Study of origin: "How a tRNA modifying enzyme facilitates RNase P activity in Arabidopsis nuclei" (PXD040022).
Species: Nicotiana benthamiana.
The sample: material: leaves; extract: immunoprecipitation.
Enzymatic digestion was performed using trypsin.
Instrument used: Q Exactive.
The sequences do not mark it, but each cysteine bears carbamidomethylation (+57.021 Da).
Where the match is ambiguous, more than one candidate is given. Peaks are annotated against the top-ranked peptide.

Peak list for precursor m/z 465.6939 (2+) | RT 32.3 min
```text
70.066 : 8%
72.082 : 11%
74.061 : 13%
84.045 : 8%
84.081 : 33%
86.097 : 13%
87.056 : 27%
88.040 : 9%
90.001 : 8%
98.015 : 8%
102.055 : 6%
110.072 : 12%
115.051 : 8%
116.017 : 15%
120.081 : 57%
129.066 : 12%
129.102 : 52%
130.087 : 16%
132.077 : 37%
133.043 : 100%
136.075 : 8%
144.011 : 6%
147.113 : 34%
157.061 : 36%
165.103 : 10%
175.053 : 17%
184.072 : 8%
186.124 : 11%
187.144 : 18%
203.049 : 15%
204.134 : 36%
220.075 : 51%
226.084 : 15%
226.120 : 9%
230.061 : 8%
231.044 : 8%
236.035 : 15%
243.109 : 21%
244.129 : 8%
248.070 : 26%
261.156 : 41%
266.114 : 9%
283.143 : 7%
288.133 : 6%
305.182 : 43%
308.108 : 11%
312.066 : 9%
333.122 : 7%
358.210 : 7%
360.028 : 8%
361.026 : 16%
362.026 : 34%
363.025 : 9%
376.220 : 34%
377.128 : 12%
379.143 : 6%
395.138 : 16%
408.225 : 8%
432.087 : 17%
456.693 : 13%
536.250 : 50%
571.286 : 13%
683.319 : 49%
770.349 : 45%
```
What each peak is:
147.113 → y_1
204.134 → y_2
305.182 → y_3
376.220 → y_4
536.250 → y_5
683.319 → y_6
770.349 → y_7
248.070 → b_2
395.138 → b_3
129.102 → y_1-18
130.087 → y_1-17
186.124 → y_2-18
358.210 → y_4-18
230.061 → b_2-18
377.128 → b_3-18
133.043 → a_1
220.075 → a_2
456.693 → precursor-18^2
308.108 → internal-FC
333.122 → internal-CAT
379.143 → internal-FCA
74.061 → imm. T
84.081 → imm. K-17
120.081 → imm. F
Top hit: CSFCATGK 99%
Mods: only the fixed ones
Elemental formula: C37H59N11O13S2
Monoisotopic mass: 929.3735 Da
Precursor mass error: -0.3 ppm
Bond coverage: 7 of 7
Neutral mass: 929.373 Da
Order not shown by the fragments: none